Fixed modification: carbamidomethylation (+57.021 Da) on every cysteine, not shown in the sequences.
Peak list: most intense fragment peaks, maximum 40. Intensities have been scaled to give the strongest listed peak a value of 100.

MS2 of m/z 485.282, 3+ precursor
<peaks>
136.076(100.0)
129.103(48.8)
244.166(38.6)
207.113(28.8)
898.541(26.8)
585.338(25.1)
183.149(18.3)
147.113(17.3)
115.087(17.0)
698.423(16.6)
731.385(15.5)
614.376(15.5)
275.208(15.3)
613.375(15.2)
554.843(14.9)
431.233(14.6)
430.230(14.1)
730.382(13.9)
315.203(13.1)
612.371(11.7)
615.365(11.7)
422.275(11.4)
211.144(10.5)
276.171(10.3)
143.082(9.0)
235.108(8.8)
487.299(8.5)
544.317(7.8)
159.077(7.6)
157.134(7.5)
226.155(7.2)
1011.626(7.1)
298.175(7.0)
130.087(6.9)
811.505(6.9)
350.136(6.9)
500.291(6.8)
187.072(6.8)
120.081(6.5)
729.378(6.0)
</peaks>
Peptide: AAIKDLLDAIDAPK
Match confidence: 99%
Modifications: none | Elemental formula: C65H112N16O21 | Calculated monoisotopic mass: 1452.8188 Da | Matched intensity: 31% | Observed mass: 1452.824 Da | Order not fixed by the main ion series: I3-L6, D8-I10
Ions assigned: 115.087 is a(2), 129.103 is y(1)-H2O, 130.087 is y(1)-NH3, 143.082 is b(2), 147.113 is y(1), 226.155 is y(2)-H2O, 244.166 is y(2), 298.175 is y(3)-NH3, 315.203 is y(3), 430.230 is y(4), 612.371 is b(6), 729.378 is y(7)

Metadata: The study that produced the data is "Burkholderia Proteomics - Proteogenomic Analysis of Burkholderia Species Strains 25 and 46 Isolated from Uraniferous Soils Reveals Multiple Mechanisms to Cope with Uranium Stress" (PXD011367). Sample origin: Burkholderia sp. H5.7(2011). Experimental condition: strain: SRS-46; genome: SAMN08567954; material: cells; treatment: untreated (no uranium); dose: 0 µM uranium; time: 1 day; medium: 4 M medium with 0.04% yeast extract. The peptides come from proteins digested with trypsin. Instrument = Q Exactive.